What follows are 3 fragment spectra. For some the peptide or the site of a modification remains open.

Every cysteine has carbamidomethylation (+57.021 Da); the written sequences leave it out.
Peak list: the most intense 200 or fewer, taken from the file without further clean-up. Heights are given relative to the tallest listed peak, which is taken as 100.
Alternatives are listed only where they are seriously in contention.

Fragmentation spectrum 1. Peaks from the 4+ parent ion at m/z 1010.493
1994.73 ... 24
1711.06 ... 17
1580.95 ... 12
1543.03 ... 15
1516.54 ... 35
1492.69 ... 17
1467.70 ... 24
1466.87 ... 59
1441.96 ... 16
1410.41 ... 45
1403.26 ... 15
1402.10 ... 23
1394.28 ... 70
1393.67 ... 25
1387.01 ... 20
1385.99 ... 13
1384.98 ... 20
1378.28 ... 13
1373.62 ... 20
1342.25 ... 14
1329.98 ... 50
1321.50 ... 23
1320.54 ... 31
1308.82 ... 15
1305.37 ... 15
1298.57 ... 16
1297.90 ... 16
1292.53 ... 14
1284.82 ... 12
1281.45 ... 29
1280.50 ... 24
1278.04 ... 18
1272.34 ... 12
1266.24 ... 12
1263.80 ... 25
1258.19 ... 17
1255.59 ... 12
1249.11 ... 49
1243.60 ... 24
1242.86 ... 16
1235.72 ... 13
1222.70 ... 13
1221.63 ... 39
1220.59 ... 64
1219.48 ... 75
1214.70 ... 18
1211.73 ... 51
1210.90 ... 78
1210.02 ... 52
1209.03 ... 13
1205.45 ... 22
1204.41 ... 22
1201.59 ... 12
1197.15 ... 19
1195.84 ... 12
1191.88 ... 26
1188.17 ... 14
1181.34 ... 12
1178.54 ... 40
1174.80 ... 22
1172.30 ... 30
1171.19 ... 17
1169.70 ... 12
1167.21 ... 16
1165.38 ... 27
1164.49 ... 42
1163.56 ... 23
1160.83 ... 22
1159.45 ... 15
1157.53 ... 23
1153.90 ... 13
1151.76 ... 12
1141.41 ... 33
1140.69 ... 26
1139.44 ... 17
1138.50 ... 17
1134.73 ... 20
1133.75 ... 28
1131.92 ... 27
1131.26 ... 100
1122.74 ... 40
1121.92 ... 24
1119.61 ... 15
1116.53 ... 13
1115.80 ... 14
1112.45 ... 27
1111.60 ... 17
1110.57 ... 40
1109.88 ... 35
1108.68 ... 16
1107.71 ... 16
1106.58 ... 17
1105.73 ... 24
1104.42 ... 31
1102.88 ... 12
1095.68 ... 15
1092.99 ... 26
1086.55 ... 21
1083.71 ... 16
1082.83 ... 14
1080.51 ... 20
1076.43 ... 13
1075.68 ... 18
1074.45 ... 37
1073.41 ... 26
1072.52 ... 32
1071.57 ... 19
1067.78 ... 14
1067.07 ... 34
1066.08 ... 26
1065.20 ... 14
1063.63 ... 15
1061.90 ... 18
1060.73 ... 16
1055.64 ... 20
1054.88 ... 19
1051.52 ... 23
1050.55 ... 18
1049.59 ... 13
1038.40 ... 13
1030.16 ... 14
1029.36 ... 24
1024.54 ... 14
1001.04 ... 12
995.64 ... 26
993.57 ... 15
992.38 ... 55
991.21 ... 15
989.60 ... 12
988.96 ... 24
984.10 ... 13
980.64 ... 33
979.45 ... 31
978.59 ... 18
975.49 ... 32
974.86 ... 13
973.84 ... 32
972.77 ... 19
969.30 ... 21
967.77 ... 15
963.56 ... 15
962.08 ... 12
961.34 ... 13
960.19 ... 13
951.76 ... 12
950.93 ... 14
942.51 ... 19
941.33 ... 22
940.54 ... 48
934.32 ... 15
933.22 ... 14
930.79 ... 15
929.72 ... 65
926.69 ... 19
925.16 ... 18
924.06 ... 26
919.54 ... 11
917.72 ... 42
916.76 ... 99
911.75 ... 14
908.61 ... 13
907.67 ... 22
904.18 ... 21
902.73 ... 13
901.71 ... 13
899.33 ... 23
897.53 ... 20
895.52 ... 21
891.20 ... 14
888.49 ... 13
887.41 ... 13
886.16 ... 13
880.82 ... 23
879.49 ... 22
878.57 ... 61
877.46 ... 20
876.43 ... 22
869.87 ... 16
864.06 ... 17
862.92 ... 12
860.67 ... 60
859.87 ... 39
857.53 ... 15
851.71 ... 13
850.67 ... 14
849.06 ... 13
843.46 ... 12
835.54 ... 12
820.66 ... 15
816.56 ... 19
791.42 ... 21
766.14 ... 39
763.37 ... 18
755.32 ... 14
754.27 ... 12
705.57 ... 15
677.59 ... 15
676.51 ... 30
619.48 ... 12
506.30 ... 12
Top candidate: not identified

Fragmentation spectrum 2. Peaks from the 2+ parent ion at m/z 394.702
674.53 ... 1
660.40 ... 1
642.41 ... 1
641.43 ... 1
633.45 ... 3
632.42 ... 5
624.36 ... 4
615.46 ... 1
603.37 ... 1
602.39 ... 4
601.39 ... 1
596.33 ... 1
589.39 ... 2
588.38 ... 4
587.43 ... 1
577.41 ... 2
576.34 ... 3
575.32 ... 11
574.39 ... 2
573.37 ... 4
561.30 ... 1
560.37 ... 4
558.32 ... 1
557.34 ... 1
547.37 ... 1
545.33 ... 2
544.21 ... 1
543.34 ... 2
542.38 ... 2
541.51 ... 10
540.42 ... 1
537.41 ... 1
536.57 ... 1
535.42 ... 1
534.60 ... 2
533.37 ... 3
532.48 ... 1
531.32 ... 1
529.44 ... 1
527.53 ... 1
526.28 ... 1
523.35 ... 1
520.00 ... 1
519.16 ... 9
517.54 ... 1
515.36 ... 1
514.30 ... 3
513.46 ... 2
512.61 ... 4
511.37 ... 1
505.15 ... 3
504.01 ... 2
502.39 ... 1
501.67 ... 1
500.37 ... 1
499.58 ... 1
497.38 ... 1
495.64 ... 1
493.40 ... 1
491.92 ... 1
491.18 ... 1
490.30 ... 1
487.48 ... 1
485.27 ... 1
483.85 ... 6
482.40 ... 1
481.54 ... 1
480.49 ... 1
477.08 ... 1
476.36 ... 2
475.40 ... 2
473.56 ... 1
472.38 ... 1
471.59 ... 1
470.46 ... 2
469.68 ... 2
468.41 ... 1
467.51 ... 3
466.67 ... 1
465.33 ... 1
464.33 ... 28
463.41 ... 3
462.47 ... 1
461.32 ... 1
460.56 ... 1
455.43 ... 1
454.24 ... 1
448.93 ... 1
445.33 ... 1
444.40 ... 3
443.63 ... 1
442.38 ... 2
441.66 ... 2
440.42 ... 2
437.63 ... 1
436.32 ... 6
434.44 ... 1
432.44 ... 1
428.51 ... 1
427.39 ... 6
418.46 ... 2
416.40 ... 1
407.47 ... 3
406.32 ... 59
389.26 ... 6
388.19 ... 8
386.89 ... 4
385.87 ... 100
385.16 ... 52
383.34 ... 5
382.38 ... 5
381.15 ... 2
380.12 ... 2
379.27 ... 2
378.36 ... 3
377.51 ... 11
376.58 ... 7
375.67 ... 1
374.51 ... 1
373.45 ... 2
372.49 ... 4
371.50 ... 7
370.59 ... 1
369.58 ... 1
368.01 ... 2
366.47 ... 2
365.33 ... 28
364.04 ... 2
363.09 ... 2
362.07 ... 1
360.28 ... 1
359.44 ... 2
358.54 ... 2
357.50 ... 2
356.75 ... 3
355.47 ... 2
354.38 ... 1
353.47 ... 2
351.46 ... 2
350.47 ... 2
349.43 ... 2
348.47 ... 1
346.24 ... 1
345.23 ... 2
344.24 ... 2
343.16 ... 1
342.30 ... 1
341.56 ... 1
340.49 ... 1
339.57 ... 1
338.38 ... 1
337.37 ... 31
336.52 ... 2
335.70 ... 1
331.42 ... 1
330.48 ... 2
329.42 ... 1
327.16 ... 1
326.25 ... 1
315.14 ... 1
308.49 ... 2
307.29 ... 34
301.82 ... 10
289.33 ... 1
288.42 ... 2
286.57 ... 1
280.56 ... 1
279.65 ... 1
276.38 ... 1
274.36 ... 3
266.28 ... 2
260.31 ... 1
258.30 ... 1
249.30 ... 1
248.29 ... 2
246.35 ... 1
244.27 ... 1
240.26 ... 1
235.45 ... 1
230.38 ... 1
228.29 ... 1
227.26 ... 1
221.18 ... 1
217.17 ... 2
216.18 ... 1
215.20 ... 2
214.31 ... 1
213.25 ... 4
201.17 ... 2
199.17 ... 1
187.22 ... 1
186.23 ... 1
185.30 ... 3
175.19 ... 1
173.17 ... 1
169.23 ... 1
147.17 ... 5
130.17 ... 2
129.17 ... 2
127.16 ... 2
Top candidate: EGPVVCK (95%)
Assigned peaks: {"147.17": "y1", "307.29": "y2", "406.32": "y3", "602.39": "y5", "301.82": "y5++", "383.34": "b4", "365.33": "b4-H2O", "464.33": "b5-H2O", "624.36": "b6-H2O", "385.87": "p-H2O++", "366.47": "b4-H2O M+1", "407.47": "y3 M+1", "465.33": "b5-H2O M+1", "603.37": "y5 M+1"}

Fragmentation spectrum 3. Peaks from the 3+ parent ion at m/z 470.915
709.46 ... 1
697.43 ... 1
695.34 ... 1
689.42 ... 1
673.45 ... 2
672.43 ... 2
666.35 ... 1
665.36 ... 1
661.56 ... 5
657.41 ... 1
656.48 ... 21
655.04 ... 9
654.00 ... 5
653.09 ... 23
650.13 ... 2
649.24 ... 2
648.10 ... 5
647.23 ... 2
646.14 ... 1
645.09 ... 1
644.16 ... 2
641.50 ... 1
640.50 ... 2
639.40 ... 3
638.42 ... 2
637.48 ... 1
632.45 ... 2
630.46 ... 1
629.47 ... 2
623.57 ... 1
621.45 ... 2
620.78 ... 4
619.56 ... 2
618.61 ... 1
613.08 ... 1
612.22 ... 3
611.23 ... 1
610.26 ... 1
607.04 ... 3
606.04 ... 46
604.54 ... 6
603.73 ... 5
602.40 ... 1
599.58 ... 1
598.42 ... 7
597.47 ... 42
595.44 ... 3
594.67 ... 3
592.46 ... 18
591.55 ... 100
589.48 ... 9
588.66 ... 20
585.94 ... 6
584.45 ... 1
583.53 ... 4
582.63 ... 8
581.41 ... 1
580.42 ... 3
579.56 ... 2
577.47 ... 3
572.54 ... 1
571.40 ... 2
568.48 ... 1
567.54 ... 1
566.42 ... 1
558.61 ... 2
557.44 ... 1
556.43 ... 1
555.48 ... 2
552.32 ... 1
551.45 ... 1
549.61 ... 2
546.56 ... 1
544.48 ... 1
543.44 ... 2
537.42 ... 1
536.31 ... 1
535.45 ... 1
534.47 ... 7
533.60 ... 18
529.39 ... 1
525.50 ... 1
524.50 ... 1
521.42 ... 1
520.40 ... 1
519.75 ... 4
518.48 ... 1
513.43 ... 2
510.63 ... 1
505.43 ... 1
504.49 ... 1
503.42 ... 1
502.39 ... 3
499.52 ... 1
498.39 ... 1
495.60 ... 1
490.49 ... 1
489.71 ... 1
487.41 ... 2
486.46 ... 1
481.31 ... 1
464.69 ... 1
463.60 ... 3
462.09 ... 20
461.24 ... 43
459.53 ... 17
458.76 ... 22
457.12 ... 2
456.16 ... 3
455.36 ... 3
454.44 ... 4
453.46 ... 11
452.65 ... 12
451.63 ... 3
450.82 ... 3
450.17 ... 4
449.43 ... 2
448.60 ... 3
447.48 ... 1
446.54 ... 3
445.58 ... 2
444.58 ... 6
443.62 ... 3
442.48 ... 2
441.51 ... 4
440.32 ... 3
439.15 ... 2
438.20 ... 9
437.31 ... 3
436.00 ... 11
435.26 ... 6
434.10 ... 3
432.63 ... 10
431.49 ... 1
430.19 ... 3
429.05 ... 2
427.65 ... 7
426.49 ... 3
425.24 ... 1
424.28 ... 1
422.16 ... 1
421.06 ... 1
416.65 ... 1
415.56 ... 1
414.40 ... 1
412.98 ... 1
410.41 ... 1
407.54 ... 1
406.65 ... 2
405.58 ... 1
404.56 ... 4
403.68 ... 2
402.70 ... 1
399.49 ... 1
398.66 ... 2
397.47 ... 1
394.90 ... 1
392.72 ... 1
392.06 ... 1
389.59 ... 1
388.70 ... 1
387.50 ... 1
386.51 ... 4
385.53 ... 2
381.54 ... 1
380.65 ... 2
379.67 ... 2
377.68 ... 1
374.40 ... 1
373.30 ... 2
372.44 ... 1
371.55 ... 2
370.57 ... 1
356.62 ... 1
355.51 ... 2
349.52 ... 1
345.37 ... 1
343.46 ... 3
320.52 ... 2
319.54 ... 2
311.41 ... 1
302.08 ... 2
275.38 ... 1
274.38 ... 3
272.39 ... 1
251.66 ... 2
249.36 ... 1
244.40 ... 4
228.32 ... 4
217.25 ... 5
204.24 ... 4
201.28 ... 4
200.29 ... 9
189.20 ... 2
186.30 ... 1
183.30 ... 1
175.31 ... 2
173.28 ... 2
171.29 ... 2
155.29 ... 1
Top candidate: no confident match

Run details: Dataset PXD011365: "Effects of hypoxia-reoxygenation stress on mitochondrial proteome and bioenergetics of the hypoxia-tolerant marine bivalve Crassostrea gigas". Sample species: Magallana gigas. Digestion of the proteins employed trypsin. MS2 resolution: low (0.5 m/z tolerance).